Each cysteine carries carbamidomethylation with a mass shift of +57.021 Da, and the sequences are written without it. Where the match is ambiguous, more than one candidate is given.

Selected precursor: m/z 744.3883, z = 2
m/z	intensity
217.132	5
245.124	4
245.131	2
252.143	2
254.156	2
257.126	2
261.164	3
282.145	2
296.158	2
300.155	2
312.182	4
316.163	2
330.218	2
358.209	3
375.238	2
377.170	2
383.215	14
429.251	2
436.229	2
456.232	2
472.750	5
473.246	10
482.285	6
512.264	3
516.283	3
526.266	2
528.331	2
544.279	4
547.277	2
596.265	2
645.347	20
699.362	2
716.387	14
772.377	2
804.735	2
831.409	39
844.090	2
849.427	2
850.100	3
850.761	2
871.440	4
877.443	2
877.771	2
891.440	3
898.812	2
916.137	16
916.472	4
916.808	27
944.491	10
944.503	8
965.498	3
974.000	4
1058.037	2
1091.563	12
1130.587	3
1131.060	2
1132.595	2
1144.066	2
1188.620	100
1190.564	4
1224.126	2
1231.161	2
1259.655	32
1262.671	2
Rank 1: EVAPFIDAYVAHR
Reliability: secure, 99%
Elemental formula: C69H102N18O19
Mass error: +3.5 ppm
Intensity explained: 64%
Bonds covered: 10 of 12
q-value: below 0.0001
Protein: Hydroxyacylglutathione hydrolase (CCNA_00971, A0A0H3C530)
Taxon: Caulobacter vibrioides
Neutral mass: 1486.762 Da
Fragment assignments:
217.132	5	?
245.124	4	?
245.131	2	?
252.143	2	?
254.156	2	?
257.126	2	?
261.164	3	?
282.145	2	b3-H2O+
296.158	2	?
300.155	2	b3+
312.182	4	y2+
316.163	2	int. APF
330.218	2	?
358.209	3	?
375.238	2	?
377.170	2	?
383.215	14	y3+
429.251	2	int. APFI
436.229	2	?
456.232	2	?
472.750	5	y8++
473.246	10	?
482.285	6	y4+
512.264	3	?
516.283	3	a5+
526.266	2	b5-H2O+
528.331	2	?
544.279	4	b5+
547.277	2	?
596.265	2	?
645.347	20	y5+
699.362	2	y6-NH3+
716.387	14	y6+
772.377	2	b7+
804.735	2	?
831.409	39	y7+
844.090	2	?
849.427	2	?
850.100	3	?
850.761	2	?
871.440	4	?
877.443	2	?
877.771	2	?
891.440	3	?
898.812	2	?
916.137	16	?
916.472	4	?
916.808	27	?
944.491	10	y8+
944.503	8	?
965.498	3	?
974.000	4	?
1058.037	2	?
1091.563	12	y9+
1130.587	3	?
1131.060	2	?
1132.595	2	?
1144.066	2	?
1188.620	100	y10+
1190.564	4	?
1224.126	2	?
1231.161	2	?
1259.655	32	y11+
1262.671	2	?

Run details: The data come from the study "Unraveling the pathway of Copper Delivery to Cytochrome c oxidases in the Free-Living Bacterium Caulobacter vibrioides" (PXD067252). This sample is of Caulobacter vibrioides NA1000 origin. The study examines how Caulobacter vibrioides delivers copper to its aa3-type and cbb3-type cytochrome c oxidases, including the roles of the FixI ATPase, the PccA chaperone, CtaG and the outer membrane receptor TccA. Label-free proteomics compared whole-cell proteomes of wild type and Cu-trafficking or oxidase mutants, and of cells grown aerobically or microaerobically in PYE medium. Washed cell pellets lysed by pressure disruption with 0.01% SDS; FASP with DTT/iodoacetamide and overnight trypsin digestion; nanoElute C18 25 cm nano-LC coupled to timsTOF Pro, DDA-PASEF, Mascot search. Recorded for this sample: strain: NA1000; material: whole cells. Protein cleavage by trypsin. Acquisition instrument: timsTOF Pro.